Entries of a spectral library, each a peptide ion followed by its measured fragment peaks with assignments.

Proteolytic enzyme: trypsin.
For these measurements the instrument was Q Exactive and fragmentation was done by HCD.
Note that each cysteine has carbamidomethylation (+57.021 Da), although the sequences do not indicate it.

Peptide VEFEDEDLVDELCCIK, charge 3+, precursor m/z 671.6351
[
	139.050 <0.104>
	143.118 <0.118>
	145.061 <0.136>
	147.113 <0.501> <y1>
	155.082 <0.142>
	155.107 <0.152>
	157.134 <0.183>
	159.077 <0.108>
	159.092 <0.232>
	160.043 <0.205>
	169.098 <0.111>
	169.134 <0.129>
	175.119 <0.492>
	176.020 <0.210>
	178.054 <1.000>
	183.113 <0.147>
	183.149 <0.418>
	185.129 <0.216>
	185.165 <0.179>
	187.072 <0.127>
	187.108 <0.163>
	197.129 <0.115>
	199.072 <0.116>
	199.181 <0.252>
	201.124 <0.839> <a2>
	204.134 <0.104>
	210.026 <0.697>
	211.145 <0.243>
	213.088 <0.109>
	213.160 <0.276>
	215.103 <0.103>
	215.140 <0.209>
	216.098 <0.129>
	217.082 <0.244>
	227.067 <0.183>
	227.176 <0.122>
	228.135 <0.118>
	229.119 <0.740> <b2>
	231.113 <0.104>
	233.165 <0.120>
	235.108 <0.351>
	242.150 <0.104>
	243.135 <0.138>
	244.094 <0.119>
	244.166 <0.118>
	245.077 <0.451>
	246.128 <0.172>
	249.124 <0.142>
	251.068 <0.730>
	255.146 <0.130>
	258.109 <0.126>
	260.197 <0.157> <y2>
	268.166 <0.130>
	272.173 <0.151>
	274.122 <0.181>
	277.119 <0.320>
	281.137 <0.105>
	298.176 <0.121>
	321.070 <0.219>
	328.187 <0.138> <internal DLV>
	339.180 <0.110>
	343.144 <0.202>
	344.145 <0.270> <internal VDE>
	358.162 <0.225> <internal EDL>
	360.105 <0.185> <internal DED>
	373.137 <0.136>
	376.187 <0.109> <b3>
	385.155 <0.113>
	392.147 <0.208> <internal FED>
	397.222 <0.123>
	420.228 <0.286> <y3>
	434.154 <0.155> <internal LCC>
	486.222 <0.225>
	489.148 <0.114> <internal EDED>
	518.191 <0.115> <internal DELC>
	521.189 <0.108> <internal EFED>
	531.272 <0.350>
	569.368 <0.363>
	580.259 <0.707> <y4>
	599.212 <0.365>
	599.306 <0.117>
	611.231 <0.277>
	630.339 <0.259>
	636.215 <0.212>
	641.213 <0.172>
	644.400 <0.115>
	654.254 <0.202>
	693.343 <0.290> <y5>
	743.424 <0.419>
	804.379 <0.116> <y6-H2O>
	822.392 <0.210> <y6>
	830.477 <0.104>
	856.509 <0.381>
	864.324 <0.261> <b7>
	917.510 <0.405>
	927.551 <0.127>
	937.413 <0.985> <y7>
	1036.483 <0.153> <y8>
	1113.616 <0.121>
	1127.658 <0.114>
]
Probability correct: 0.99

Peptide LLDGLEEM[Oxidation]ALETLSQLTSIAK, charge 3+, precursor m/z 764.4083
[
	175.557 <0.198>
	181.122 <0.346>
	182.381 <0.208>
	196.275 <0.193>
	199.181 <0.885> <a2>
	200.139 <0.342> <y2-H2O>
	210.025 <0.224>
	216.098 <0.341> <internal SQ>
	218.150 <0.471> <y2>
	227.176 <0.494> <b2>
	257.820 <0.258>
	284.160 <0.396>
	303.239 <0.208>
	326.171 <0.333>
	331.234 <0.226> <y3>
	340.087 <0.242>
	377.362 <0.252>
	388.119 <0.260>
	390.944 <0.244>
	399.224 <0.233> <b4>
	400.762 <0.238>
	404.388 <0.207>
	411.497 <0.232>
	418.265 <0.279> <y4>
	427.187 <0.299>
	459.152 <0.226>
	519.314 <0.579> <y5>
	614.349 <0.219>
	632.398 <0.444> <y6>
	641.354 <0.250> <b6>
	664.089 <0.245>
	742.662 <0.279>
	847.490 <1.000> <y8>
	960.572 <0.470> <y9>
	988.466 <0.265> <b9>
	1061.624 <0.426> <y10>
	1140.949 <0.286>
	1190.671 <0.345> <y11>
	1245.625 <0.253>
	1433.129 <0.264>
	1462.742 <0.297>
	1926.663 <0.319>
	1956.322 <0.271>
	2180.199 <0.313>
]
Probability correct: 0.99